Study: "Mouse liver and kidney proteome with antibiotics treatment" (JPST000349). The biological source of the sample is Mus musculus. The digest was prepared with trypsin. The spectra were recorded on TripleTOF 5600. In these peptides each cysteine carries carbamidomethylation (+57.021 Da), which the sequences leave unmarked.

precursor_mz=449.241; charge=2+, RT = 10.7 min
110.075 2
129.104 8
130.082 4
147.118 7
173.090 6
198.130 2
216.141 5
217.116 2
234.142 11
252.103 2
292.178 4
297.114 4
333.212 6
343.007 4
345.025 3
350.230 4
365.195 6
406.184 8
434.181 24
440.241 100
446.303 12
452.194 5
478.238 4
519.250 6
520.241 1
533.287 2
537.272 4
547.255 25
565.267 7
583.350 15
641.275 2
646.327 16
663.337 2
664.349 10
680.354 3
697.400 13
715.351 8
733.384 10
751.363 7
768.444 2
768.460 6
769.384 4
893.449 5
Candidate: EANHLVSK
Confidence: secure
Elemental formula: C38H64N12O13; Theoretical neutral mass: 896.4716 Da; Taxon: Mus musculus
Peak labels: y2+ = 234.142; y3+ = 333.212; y4+ = 446.303; y5+ = 583.350; y5++ = 292.178; y6+ = 697.400; y7+ = 768.444; b4+ = 452.194; b5+ = 565.267; b6+ = 664.349; b7+ = 751.363; y2-NH3+ = 217.116; b3-H2O+ = 297.114; b4-H2O+ = 434.181; b5-H2O+ = 547.255; b6-H2O+ = 646.327; a2+ = 173.090; a5+ = 537.272; precursor-H2O++ = 440.241; NHL internal = 365.195